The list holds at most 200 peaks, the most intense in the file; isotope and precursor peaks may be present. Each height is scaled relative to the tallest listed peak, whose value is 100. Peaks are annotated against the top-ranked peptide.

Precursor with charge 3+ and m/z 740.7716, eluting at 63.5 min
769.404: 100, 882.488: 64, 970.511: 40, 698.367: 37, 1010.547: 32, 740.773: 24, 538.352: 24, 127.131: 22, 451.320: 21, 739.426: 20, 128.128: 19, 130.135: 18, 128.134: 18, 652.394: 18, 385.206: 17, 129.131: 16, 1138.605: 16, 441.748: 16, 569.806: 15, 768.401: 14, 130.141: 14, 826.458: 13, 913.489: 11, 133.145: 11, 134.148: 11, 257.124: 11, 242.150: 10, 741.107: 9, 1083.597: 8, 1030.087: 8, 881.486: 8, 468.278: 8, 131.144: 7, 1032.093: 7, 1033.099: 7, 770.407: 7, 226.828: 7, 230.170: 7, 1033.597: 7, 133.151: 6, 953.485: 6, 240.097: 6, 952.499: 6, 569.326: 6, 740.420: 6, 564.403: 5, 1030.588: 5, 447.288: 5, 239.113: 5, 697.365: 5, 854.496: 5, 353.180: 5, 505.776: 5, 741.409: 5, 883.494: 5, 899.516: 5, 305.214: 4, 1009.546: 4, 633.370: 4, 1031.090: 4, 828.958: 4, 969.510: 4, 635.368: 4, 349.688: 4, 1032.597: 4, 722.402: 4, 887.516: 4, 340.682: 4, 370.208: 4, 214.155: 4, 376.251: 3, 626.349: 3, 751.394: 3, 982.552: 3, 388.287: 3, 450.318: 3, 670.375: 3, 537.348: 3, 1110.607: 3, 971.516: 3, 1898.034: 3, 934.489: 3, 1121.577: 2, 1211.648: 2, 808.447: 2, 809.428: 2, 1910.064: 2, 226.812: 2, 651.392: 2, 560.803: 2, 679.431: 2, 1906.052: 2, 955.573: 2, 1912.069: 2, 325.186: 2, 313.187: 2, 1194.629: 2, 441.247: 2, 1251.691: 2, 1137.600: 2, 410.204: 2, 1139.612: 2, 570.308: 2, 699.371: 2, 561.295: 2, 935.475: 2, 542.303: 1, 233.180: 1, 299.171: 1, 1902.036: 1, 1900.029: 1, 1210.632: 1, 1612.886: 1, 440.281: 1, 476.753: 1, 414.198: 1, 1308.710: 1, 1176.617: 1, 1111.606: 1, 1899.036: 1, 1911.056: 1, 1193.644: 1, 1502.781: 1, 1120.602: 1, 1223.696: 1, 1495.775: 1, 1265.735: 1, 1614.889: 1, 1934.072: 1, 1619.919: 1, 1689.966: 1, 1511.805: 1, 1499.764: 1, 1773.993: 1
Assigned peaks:
451.32 y1+ +K(+304.21)
564.40 y2+ +L
679.43 y3+ +D
955.57 y5+ +LY
887.52 y10++
376.25 b1+ +(+304.21)-A
447.29 b2+ +A
1265.74 b7+
633.37 b7++
828.96 b10++ +LYD
740.77 precursor+++
305.21 intact tag
127.13 reporter
128.13 reporter
128.13 reporter
129.13 reporter
130.14 reporter
130.14 reporter
131.14 reporter
133.15 reporter
133.15 reporter
134.15 reporter
741.11 precursor+++ 13C
Peptide matches:
#1 (+304.21)-AAPSSK(+304.21)DLYDLK(+304.21) (0.90)
Modifications: a TMTpro tag on the N-terminus, a TMTpro tag on K6 and a TMTpro tag on K12
Elemental formula: C82[13C]21H169N17[15N]6O29
Precursor mass error: -2.4 ppm
Matched intensity: 24%
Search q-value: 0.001
Protein match: Phenylalanine--tRNA ligase alpha subunit (pheS, Q6MMJ2)
Residues: 19-30
Taxon: Bdellovibrio bacteriovorus
Measured neutral mass: 2219.293 Da
Looks chimeric with: (+304.21)-YTEALQQIGSSSNSK(+304.21), charge 3, m/z 741.07; its peaks: y2+ 538.35, b2+ 569.33, y3+ 652.39, b3+ 698.37, y4+ 739.43, b4+ 769.40, y5+ 826.46, b5+ 882.49, y6+ 913.49, y7+ 970.51, b6+ 1010.55, y8+ 1083.60, b7+ 1138.61, y9+ 1211.65, b8+ 1251.69, b9+ 1308.71

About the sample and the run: Sample origin: Bdellovibrio bacteriovorus HD100. Sample details: strain: HD100 and K-12 MG1655; material: cell pellet; genotype: wild type; medium: Ca/HEPES buffer. The enzyme used for digestion was trypsin. Spectrometer: Orbitrap Fusion Lumos.